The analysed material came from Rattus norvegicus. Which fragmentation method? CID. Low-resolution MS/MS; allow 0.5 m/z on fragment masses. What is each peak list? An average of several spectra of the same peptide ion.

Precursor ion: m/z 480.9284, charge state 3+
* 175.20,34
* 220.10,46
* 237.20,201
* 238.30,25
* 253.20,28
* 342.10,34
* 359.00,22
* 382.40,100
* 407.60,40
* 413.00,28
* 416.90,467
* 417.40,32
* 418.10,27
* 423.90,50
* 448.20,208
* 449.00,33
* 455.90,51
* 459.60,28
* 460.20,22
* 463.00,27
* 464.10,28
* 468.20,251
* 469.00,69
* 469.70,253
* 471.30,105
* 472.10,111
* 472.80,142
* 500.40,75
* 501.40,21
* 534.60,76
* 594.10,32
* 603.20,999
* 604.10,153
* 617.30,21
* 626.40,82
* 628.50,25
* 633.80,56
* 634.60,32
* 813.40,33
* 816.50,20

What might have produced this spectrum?
VHHDQPVKPLDR
Conf.: almost certain, 99%
Runners-up: none

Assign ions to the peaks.
175.20 is y1, 237.20 is b2, 413.00 is y7++, 448.20 is y11+++, 468.20 is y8-H2O++ or y8-NH3++, 471.30 is b8++ or b4-H2O, 500.40 is y4, 501.40 is y4 iso1, 534.60 is y9++, 603.20 is y10++, 617.30 is b5, 628.50 is y5, 633.80 is b11++, 813.40 is b7

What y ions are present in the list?
y1, y4, y5, y7, y9, y10 and y11.